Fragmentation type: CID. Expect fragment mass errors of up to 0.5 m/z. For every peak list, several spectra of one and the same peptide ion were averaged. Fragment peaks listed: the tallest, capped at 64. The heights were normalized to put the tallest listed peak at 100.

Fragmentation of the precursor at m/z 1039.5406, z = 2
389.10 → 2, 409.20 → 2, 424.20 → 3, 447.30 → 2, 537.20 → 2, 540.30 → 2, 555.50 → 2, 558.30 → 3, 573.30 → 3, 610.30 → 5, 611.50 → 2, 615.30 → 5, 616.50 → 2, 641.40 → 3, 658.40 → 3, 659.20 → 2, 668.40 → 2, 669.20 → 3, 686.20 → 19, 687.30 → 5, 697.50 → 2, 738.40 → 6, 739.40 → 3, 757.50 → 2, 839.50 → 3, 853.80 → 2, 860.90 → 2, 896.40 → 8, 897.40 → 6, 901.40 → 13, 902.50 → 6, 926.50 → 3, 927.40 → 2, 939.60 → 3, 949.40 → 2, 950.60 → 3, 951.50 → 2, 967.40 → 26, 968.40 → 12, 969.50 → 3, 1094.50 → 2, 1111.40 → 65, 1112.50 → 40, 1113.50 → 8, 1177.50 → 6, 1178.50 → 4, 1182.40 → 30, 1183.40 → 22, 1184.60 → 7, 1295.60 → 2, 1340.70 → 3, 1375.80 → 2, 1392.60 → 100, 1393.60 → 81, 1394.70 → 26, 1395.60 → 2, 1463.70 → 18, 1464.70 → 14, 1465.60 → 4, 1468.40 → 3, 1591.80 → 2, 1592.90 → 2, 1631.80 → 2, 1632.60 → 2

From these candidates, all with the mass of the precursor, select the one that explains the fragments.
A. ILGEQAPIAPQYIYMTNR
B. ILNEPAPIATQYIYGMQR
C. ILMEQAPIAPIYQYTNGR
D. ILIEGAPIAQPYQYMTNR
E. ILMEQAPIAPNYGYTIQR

C
Compare the matched b and y ions: 2 for A, 1 for B, 20 for C, 2 for D and 13 for E.

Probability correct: 99%
Fragment ions: y12 (1392.60); y12 iso1 (1393.60); y9 (1111.40); y9 iso1 (1112.50); y10 (1182.40); b9 (967.40); y10 iso1 (1183.40); b6 (686.20); y13 (1463.70); y13 iso1 (1464.70); y7 (901.40); b9 iso1 (968.40); b8 (896.40); y6 (738.40); y7 iso1 (902.50); b8 iso1 (897.40); b11 (1177.50); b5 (615.30); y5 (610.30); b6 iso1 (687.30); b11 iso1 (1178.50); b6-NH3 (669.20); y16++ (926.50); y6 iso1 (739.40); b9-NH3 (950.60); b12 (1340.70); a6 (658.40); b6-H2O (668.40); y14 (1591.80); b14 (1631.80); b9-H2O (949.40); y9-NH3 (1094.50); y4 (447.30); y14 iso1 (1592.90); b9-NH3 iso1 (951.50)